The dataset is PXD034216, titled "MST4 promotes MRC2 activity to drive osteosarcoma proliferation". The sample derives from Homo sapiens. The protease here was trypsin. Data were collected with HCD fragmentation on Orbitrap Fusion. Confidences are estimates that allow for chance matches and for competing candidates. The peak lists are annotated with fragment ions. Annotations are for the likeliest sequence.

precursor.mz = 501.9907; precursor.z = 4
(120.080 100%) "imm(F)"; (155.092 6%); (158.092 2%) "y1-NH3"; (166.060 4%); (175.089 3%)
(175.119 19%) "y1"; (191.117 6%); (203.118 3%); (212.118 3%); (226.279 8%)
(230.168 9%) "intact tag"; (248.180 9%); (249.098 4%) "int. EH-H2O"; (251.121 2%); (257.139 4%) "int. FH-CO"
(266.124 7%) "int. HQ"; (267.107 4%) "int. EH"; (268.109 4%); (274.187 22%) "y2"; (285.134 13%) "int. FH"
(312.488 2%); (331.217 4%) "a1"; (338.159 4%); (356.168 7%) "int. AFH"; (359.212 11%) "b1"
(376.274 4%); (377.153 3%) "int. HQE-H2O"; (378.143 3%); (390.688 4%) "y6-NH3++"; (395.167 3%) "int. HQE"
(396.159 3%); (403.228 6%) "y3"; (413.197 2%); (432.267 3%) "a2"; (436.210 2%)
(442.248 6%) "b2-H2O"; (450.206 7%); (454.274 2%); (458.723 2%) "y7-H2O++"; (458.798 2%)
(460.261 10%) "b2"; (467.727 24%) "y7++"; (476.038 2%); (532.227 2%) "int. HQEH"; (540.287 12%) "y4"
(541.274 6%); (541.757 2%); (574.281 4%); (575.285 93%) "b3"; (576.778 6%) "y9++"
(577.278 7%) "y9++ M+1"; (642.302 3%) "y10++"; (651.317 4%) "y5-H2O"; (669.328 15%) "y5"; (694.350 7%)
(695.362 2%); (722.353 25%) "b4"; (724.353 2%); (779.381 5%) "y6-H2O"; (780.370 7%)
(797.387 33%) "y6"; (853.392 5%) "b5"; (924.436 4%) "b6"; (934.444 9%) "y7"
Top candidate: (tmt)-ETDFMAFHQEHEVR (0.99)
Modified residues: a TMT 6/10/11-plex tag on the N-terminus
Theoretical neutral mass: 2003.9363 Da
Error: -1.3 ppm
Bond coverage: 13 of 13
Protein match: SUN domain-containing protein 1 (SUN1, O94901)
Observed mass: 2003.934 Da
Stretches of unproven order: none